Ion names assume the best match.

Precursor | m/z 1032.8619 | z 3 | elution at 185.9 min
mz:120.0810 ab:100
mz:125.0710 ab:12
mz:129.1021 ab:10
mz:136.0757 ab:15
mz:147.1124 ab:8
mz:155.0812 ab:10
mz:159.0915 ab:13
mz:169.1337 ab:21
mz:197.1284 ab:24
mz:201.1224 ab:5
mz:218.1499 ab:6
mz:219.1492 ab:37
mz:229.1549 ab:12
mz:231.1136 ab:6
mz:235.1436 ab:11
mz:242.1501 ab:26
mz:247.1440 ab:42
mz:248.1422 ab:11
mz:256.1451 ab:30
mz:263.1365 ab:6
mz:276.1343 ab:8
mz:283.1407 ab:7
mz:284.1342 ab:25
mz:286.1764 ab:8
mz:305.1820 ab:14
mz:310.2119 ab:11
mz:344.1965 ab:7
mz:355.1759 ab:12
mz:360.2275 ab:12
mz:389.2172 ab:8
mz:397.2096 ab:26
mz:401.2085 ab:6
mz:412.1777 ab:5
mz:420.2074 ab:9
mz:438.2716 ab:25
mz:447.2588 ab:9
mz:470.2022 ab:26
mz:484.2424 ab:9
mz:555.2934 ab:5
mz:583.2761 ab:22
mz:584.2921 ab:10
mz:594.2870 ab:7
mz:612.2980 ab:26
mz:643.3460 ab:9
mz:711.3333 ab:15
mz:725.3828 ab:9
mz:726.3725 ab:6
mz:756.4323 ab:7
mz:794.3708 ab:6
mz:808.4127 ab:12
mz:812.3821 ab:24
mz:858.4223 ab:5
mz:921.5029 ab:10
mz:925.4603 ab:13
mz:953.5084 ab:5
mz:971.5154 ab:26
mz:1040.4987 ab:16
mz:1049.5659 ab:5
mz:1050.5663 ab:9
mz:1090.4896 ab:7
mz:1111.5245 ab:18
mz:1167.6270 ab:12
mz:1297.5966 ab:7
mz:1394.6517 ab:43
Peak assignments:
147.1124 → y1 +K
218.1499 → y2 +A
305.1820 → y3 +S
420.2074 → y4 +D
583.2761 → y5 +Y
711.3333 → y6 +Q
812.3821 → y7 +T
925.4603 → y8 +L
1040.4987 → y9 +D
1111.5245 → y10 +A
1297.5966 → y11 +W
1394.6517 → y12 +P
247.1440 → b2 +FV
360.2275 → b3 +L
643.3460 → b6 +PGE
756.4323 → b7 +L
971.5154 → b10 +SGA
1167.6270 → b12 +PV
129.1021 → y1-H2O
201.1224 → y2-NH3
794.3708 → y7-H2O
953.5084 → b10-H2O
1050.5663 → b11-H2O
219.1492 → a2
155.0812 → PG internal
169.1337 → PV-CO internal
197.1284 → PV internal
242.1501 → LQ internal
276.1343 → QF internal
310.2119 → VLP internal
355.1759 → PWA internal
389.2172 → LQF internal
397.2096 → LPGE internal
438.2716 → PVLQ internal
470.2022 → PWAD internal
484.2424 → PGELS internal
120.0810 → immonium F
136.0757 → immonium Y
159.0915 → immonium W
Rank 1: FVLPGELSGAPVLQFFPWADLTQYDSAK, 99%
Calculated monoisotopic mass: 3095.5644 Da
Intensity explained: 73%
Cleavages seen: 18 of 27
Source protein: ATP-binding protein (PMI1372, B4EWK2)
Residues: 215-242
Protein's organism: Proteus mirabilis
Measured neutral mass: 3095.564 Da

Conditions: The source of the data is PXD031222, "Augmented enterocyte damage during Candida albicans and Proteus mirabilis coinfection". Species in the dataset: Candida albicans and Proteus mirabilis HI4320. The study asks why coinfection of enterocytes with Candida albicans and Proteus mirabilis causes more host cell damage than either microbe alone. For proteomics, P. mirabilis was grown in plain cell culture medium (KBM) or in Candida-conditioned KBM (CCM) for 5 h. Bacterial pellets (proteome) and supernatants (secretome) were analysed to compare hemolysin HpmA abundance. Proteolysis was carried out with trypsin. Run on Q Exactive HF.